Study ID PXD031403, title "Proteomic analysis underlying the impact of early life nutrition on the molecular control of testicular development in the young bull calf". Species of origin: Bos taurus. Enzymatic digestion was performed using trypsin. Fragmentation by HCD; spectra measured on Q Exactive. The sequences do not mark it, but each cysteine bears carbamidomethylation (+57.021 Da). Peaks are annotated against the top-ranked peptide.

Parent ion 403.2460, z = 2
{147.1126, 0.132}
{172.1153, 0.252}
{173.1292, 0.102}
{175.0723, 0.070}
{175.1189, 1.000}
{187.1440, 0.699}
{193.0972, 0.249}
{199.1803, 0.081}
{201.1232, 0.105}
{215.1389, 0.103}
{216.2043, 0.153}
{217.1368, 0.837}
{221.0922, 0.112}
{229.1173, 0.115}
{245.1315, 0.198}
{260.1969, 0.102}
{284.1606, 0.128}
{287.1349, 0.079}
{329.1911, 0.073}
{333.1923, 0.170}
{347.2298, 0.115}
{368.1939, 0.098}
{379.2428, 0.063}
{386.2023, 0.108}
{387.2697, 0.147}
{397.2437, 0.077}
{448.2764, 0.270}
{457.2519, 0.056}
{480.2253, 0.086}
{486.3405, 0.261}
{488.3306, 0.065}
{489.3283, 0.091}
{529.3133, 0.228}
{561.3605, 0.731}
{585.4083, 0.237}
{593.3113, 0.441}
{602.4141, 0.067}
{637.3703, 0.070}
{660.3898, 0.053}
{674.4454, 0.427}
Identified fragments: 147.1126 = y1; 217.1368 = a2; 245.1315 = b2; 260.1969 = y2; 347.2298 = y3; 448.2764 = y4; 561.3605 = y5; 674.4454 = y6
Matches:
- MLITSIK (prob. 0.99)
Modifications: none
Theoretical neutral mass: 804.4779 Da
Matched intensity: 33%
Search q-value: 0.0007
Neutral mass: 804.477 Da
Stretches of unproven order: none